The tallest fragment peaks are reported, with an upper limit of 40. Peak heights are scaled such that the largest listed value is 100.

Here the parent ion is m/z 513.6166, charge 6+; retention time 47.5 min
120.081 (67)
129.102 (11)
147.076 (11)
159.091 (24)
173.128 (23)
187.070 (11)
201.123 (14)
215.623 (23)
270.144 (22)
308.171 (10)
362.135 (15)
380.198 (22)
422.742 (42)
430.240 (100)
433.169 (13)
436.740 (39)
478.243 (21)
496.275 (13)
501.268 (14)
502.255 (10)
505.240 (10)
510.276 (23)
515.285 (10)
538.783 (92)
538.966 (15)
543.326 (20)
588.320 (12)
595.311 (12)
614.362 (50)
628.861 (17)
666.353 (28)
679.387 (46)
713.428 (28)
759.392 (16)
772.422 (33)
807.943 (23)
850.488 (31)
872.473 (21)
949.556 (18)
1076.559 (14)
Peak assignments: imm F (120.08), imm W (159.09), internal LS-CO (173.13), internal LS (201.12), y4++ (215.62), b5++ (308.17), b7++ (380.20), y4 (430.24), b8++ (436.74), b9-H2O++ (501.27), b4 (502.26), b9++ (510.28), y14+++ (515.29), b10++ (538.78), y15+++ (538.97), y5 (543.33), b11++ (588.32), y6 (614.36), y12++ (628.86), b13-H2O++ (666.35), y13++ (679.39), y7 (713.43), b7 (759.39), y14++ (772.42), y15++ (807.94), y8 (850.49), b8 (872.47), y9 (949.56), b10 (1076.56)
Top candidate: LNHHLSGLFGVSSLAWTGHLVHVAIPASR 99%
Modifications: none | Chemical formula: C141H218N42O36 | Calculated mass: 3075.6519 Da | Backbone bonds with an ion: 17 of 28 | Observed mass: 3075.656 Da | Order not fixed by the main ion series: L1-H4, S6-G7, S12-L14, G18-L20, P26-R29

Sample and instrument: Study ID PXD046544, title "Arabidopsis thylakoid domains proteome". The biological material was derived from Arabidopsis thaliana. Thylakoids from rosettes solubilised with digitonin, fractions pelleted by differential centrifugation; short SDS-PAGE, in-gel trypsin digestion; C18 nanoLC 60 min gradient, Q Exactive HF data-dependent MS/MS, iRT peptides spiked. Experimental condition: strain: Col-0; genotype: wild type; material: thylakoid stroma lamellae fraction. The protease used was trypsin. Method used for fragmentation: HCD.